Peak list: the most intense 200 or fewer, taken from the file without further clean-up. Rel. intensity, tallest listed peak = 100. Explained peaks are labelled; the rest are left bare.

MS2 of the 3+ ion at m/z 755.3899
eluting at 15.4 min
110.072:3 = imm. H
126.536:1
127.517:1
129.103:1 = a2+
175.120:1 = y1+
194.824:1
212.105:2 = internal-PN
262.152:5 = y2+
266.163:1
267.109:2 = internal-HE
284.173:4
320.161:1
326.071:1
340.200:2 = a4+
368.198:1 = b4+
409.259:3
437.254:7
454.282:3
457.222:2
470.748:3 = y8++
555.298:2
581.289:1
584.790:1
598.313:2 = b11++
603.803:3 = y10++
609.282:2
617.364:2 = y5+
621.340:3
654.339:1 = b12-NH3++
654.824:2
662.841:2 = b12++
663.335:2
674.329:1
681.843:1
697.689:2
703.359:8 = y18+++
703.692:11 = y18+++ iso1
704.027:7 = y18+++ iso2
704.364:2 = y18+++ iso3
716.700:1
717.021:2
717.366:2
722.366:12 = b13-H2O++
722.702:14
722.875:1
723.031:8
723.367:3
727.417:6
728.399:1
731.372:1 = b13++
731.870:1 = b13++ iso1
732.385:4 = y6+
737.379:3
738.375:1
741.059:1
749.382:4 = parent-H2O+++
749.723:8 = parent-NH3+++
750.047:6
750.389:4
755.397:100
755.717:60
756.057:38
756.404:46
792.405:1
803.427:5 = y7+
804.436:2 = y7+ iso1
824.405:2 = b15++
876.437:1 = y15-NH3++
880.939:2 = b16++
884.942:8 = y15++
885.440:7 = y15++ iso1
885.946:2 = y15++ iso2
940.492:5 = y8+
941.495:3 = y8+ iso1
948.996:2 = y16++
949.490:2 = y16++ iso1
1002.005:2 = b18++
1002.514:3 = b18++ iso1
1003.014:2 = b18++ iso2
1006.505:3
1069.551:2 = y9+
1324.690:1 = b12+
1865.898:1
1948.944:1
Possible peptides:
1. VGPNKGEKFTHEHADLLESR	very strong, 99%
Precursor mass error: +5.9 ppm
Backbone bonds with an ion: 12 of 19
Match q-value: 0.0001
Measured neutral mass: 2263.148 Da

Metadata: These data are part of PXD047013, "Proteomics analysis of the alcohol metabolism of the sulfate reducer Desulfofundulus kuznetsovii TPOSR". Sample from Desulfofundulus sp. TPOSR. Recorded for this sample: strain: TPOSR (DSM 110707); genome: GCF_011393055.1; material: cells; treatment: lactate (20 mM) as electron donor; time: mid-exponential phase. The digesting enzyme was trypsin. MS2 spectra: HCD, acquired on Orbitrap Exploris 480.